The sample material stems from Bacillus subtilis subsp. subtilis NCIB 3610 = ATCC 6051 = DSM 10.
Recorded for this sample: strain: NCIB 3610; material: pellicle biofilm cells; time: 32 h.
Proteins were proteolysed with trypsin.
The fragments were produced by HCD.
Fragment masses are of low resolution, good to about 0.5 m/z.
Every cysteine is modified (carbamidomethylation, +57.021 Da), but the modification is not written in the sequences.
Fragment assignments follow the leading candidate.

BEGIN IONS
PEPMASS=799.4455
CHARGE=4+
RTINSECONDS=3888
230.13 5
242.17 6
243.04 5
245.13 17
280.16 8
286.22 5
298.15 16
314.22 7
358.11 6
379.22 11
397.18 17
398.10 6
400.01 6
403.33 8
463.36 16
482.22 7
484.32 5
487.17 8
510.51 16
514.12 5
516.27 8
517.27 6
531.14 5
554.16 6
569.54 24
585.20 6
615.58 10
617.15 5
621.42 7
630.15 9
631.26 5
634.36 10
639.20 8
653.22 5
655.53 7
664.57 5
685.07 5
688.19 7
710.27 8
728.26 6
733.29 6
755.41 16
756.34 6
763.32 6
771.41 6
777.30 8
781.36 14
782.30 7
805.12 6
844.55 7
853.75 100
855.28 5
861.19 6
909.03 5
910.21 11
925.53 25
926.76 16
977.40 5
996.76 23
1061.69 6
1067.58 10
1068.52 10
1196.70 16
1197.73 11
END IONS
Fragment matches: 516.27 y4, 615.58 y5, 925.53 y8, 463.36 y8++, 996.76 y9, 1067.58 y10, 1196.70 y11, 655.53 y12++, 755.41 y14++, 805.12 y15++, 853.75 y16++, 569.54 y16+++, 910.21 y17++, 531.14 b5, 630.15 b6, 777.30 b7, 977.40 b9, 631.26 b6 iso1, 1197.73 y11 iso1
Leading candidate: IGMTQVFAENGDLIPVTVIEAAPNVVLQKK
Probability: 99%
Mods: none
Calculated mass: 3193.7421 Da
Explained intensity: 48%
Cleavages seen: 15 of 29
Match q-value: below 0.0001
Neutral mass: 3193.753 Da
Order not shown by the fragments: I1-Q5, A8-E9, N10-L13, T17-V18, P23-V25, L27-K30